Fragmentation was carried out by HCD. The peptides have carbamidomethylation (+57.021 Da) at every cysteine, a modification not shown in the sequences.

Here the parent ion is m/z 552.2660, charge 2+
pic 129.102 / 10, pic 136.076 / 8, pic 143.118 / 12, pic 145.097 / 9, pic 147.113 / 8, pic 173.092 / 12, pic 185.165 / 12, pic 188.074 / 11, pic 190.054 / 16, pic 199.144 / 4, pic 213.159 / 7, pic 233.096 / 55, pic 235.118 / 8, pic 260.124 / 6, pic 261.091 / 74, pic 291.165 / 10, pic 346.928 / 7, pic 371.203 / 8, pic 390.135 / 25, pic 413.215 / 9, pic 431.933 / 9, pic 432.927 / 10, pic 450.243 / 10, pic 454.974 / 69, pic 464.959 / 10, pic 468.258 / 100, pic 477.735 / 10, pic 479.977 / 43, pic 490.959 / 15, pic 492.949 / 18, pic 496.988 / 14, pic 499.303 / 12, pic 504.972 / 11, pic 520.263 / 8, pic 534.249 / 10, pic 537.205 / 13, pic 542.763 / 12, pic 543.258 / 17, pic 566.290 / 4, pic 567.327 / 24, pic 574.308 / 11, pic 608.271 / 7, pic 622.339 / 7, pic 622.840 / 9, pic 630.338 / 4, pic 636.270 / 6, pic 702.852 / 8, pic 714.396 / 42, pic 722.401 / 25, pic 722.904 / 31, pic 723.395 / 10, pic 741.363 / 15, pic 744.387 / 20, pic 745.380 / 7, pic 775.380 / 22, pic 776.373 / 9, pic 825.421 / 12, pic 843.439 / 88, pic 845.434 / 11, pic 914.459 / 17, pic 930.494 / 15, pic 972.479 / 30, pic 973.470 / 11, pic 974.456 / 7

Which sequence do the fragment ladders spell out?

The precursor ion at m/z 552.2660 carries charge 2+, so its neutral mass is 1102.517 Da.

Starting from water plus a proton (19.018), the y series reads from the C-terminus:
y1 147.113: +128.095 = K
y3 371.203: +224.090 = a mass that would fit H + S
y4 468.258: +97.055 = P
y5 567.327: +99.069 = V
y6 714.396: +147.069 = F
y7 843.439: +129.043 = E
y8 972.479: +129.040 = E
The whole peptide (MH+) lies 131.05 above the last y ion, matching M

b ladder (N-terminus first), start = proton (1.007):
b2 261.091: +260.084 = a mass that would fit E + M
b3 390.135: +129.044 = E
b4 537.205: +147.070 = F
b5 636.270: +99.065 = V

From these steps alone: MEEFVP[224.090 Da]K.

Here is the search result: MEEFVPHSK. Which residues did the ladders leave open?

HS weighs 224.091, for the gap of 224.090.
The peptide's calculated mass is 1102.512 Da.

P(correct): 0.99
Peak identities: 129.102 -> y1-H2O+, 147.113 -> y1+, 233.096 -> a2+, 235.118 -> internal-PH, 261.091 -> b2+, 371.203 -> y3+, 390.135 -> b3+, 413.215 -> y7-H2O++, 450.243 -> y4-H2O+, 468.258 -> y4+, 477.735 -> y8-H2O++, 537.205 -> b4+, 543.258 -> precursor-H2O++, 567.327 -> y5+, 636.270 -> b5+, 714.396 -> y6+, 825.421 -> y7-H2O+, 843.439 -> y7+, 972.479 -> y8+